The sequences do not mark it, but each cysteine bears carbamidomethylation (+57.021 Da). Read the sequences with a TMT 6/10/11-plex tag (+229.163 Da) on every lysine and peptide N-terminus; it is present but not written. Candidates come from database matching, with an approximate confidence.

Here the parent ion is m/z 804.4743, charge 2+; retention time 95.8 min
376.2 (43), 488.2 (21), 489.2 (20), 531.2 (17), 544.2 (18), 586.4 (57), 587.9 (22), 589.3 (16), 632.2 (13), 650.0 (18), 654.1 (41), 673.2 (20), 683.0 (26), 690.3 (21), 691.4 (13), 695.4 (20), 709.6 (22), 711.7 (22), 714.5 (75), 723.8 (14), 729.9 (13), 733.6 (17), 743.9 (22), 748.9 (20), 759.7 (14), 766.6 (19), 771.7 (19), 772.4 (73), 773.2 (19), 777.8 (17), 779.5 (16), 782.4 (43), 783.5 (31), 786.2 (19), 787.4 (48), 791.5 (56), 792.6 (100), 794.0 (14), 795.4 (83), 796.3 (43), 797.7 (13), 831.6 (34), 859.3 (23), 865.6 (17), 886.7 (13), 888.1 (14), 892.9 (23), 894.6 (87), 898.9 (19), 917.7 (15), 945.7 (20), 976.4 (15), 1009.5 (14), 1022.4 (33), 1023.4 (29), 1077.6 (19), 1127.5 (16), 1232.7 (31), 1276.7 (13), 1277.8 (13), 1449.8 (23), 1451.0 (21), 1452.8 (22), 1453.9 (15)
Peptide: TTVTFDGAPIK (0.99)
Modified residues: only the fixed ones; Elemental formula: C68[13C]8H124N14[15N]2O21; Error: +0.3 ppm; Bond coverage: 6 of 10; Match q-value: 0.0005; Taxon: Paratrimastix pyriformis; Neutral mass: 1606.934 Da; Order not shown by the fragments: T1-V3, G7-A8, P9-I10
Assigned peaks: 376.2 is y1; 531.2 is b3; 586.4 is y3; 632.2 is b4; 714.5 is y5; 779.5 is b5; 795.4 is p-H2O++; 894.6 is b6; 976.4 is y7; 1022.4 is b8; 1077.6 is y8; 1232.7 is b10

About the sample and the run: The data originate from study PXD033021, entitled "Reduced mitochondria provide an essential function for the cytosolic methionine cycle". The biological source of the sample is Paratrimastix pyriformis. Sample details: material: cells; tmt channels: differential centrifugation subcellular fractions (LOPIT). The proteins had been digested by trypsin. Fragment spectra were generated by CID and measured on Orbitrap Fusion. Fragment masses are of low resolution, good to about 0.5 m/z.